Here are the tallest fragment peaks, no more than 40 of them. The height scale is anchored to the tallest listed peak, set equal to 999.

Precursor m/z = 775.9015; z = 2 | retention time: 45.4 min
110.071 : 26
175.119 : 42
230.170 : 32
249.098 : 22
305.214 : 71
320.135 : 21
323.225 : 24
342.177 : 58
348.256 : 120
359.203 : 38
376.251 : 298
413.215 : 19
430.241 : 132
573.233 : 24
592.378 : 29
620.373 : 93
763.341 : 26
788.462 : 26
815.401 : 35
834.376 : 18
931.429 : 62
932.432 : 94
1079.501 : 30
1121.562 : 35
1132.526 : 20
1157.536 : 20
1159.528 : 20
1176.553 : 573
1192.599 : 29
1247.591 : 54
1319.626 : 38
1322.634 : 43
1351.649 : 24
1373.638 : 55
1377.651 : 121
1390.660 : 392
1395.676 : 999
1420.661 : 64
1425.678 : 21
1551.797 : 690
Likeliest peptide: [TMTpro]-APFPATCEAPSR
Certainty: 99%
Mods: a TMTpro tag on the N-terminus
Precursor error: +0.1 ppm
Share of listed intensity explained: 25%
Backbone bonds with an ion: 7 of 11
Order taken from the database: P2-F3, T6-E8, P10-S11
Peaks accounted for:
mz,ion
376.251,b1
430.241,y4
348.256,a1
620.373,b3
305.214,cleaved tag
931.429,y9
342.177,y3-NH3
175.119,y1
359.203,y3
1121.562,b8
1192.599,b9
592.378,a3
763.341,y7
788.462,b5
573.233,int. PATCEA
1157.536,y11-H2O
413.215,y4-NH3
834.376,y8

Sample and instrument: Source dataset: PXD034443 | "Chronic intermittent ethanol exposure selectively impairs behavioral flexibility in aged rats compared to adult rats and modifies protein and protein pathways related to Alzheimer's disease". Taxonomy: Rattus norvegicus. Sample conditions: material: hippocampus; time: young adult (8 weeks old at start); tmt mix: ethanol gavage and water gavage rats; fraction: 24. Protease: trypsin. The instrument in this experiment was Q Exactive HF.